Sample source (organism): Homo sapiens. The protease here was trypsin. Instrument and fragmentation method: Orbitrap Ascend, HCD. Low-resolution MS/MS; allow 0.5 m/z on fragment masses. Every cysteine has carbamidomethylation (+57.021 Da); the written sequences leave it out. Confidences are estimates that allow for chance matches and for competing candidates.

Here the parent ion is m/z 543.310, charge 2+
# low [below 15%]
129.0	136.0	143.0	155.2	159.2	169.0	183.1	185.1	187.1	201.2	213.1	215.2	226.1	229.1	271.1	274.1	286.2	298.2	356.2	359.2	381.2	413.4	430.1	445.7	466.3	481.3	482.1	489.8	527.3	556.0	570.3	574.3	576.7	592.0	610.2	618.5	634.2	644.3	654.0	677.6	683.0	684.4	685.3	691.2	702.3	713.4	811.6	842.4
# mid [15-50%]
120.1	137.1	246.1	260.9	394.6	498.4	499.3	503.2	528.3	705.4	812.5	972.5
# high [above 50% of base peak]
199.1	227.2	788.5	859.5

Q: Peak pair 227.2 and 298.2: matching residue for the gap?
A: The gap equals 71.0 and corresponds to alanine (A), which has a residue mass of 71.0.

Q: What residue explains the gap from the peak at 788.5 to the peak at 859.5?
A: The two peaks differ by 71.0; this matches alanine (A), residue mass 71.0.

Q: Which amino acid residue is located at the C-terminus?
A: Residue: lysine (K).

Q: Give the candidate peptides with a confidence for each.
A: ILAPYLEMK[Label:13C(6)15N(2)], probability 99%

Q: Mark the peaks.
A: 136.0 imm. Y, 137.1 y1-H2O, 155.2 y1, 199.1 a2, 227.2 b2, 286.2 y2, 298.2 b3, 528.3 y4, 788.5 y6, 859.5 y7, 972.5 y8

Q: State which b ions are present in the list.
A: b2 and b3.